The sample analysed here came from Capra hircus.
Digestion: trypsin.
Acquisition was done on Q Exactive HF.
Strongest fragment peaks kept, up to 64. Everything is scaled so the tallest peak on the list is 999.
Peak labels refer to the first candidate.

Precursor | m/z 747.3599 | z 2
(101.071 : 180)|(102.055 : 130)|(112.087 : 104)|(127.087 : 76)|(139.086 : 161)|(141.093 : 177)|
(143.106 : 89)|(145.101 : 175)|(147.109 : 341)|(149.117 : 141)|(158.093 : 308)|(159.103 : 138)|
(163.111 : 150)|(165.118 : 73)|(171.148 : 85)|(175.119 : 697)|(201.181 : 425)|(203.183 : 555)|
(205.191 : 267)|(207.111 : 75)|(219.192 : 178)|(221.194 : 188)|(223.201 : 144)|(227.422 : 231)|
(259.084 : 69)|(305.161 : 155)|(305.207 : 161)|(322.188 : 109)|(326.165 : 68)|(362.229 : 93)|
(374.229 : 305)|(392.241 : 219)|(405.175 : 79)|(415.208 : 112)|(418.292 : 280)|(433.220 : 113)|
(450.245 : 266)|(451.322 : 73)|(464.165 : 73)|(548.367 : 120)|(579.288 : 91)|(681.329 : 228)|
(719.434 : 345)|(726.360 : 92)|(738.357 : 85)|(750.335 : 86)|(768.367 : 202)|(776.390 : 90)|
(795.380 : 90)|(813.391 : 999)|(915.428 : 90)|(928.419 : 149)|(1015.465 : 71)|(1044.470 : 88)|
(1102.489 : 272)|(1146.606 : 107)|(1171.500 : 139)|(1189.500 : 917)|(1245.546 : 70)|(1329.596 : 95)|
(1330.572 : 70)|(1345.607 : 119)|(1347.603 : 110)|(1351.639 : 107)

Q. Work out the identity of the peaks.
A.
175.119  y1
322.188  y2
450.245  y3
579.288  y4
726.360  y5
813.391  y6
928.419  y7
1015.465  y8
1102.489  y9
392.241  b1
681.329  b4
768.367  b5
915.428  b6
1044.470  b7
158.093  y1-NH3
305.161  y2-NH3
433.220  y3-NH3
795.380  y6-H2O
738.357  prec-H2O++
405.175  FEQ internal
101.071  imm(Q)
102.055  imm(E)
112.087  imm(R-NH3)

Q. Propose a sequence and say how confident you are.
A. (+304.21)-SSSDSFEQFR, 0.99

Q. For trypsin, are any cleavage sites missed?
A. It has none.